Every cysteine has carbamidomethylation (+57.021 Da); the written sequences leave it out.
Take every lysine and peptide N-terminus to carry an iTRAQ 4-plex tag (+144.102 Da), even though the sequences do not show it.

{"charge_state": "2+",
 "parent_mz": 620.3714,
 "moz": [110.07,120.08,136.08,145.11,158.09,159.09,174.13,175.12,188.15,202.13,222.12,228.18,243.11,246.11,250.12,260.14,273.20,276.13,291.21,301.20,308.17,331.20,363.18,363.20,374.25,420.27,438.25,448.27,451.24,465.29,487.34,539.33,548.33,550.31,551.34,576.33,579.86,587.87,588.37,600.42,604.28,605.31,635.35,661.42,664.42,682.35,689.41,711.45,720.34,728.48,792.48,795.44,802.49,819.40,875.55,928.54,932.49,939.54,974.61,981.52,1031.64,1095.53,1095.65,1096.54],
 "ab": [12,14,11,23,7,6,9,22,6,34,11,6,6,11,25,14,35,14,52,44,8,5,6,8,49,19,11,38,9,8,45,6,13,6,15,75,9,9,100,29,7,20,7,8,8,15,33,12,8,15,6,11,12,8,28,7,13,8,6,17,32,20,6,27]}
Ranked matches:
#1 GVFQILM(ox)K - 99%
Molecular formula: C52[13C]6H98N12[15N]2O13S | Theoretical neutral mass: 1238.7301 Da | Backbone bonds with an ion: 7 of 7 | Protein: Normal mucosa of esophagus-specific gene 1 protein (Nmes1, Q810Q5) | Location: 2-9 | Species: Mus musculus
Interpreted peaks:
291.21: y1
438.25: y2
551.34: y3
664.42: y4
792.48: y5
939.54: y6
202.13: b1
301.20: b2
448.27: b3
576.33: b4
689.41: b5
802.49: b6
374.25: y2-CH4SO
487.34: y3-CH4SO
600.42: y4-CH4SO
728.48: y5-CH4SO
875.55: y6-CH4SO
974.61: y7-CH4SO
174.13: a1
273.20: a2
420.27: a3
548.33: a4
661.42: a5
588.37: parent-CH4SO 2+
120.08: immonium F
145.11: cleaved tag

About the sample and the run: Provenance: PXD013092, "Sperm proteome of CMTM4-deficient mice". The sample derives from Mus musculus. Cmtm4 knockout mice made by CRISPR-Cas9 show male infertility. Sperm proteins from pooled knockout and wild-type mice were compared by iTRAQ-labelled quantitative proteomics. Experimental condition: material: sperm; itraq mix: Cmtm4 knockout and wild type. enzyme=trypsin. Spectra from Q Exactive.